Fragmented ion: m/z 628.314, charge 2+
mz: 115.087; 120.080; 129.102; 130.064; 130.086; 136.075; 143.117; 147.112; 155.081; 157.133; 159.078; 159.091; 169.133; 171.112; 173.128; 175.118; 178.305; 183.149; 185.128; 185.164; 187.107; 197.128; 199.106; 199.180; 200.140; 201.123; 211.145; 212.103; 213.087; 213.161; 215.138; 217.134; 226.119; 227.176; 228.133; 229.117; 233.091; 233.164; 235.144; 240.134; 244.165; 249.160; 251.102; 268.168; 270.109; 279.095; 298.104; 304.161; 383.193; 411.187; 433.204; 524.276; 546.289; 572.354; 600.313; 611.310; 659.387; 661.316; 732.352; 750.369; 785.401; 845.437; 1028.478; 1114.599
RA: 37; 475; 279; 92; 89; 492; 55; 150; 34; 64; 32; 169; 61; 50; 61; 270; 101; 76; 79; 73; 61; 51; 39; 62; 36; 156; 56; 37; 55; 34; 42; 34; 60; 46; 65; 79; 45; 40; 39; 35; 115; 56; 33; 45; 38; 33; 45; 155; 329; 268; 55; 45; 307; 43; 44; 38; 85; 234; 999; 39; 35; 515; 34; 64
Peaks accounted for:
175.12,y1+
304.16,y2+
433.20,y3+
546.29,y4+
661.32,y5+
732.35,y6+
845.44,y7+
298.10,b3+
411.19,b4+
524.28,b5+
270.11,a3+
383.19,a4+
ID: [Gln->pyro-Glu]-QDALIADLEER (99%)
Mods: cyclisation to pyroglutamate on the N-terminus
Theoretical neutral mass: 1254.6092 Da
Share of listed intensity explained: 44%
Bonds covered: 8 of 10
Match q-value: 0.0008
Observed mass: 1254.613 Da
Stretches of unproven order: Q1-A3

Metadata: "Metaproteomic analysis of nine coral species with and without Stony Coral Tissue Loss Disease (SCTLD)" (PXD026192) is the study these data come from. Sample conditions: organism: Meandrina meandrites; material: coral nubbin (tissue with skeleton). The protease used was trypsin. Source instrument: Orbitrap Fusion Lumos.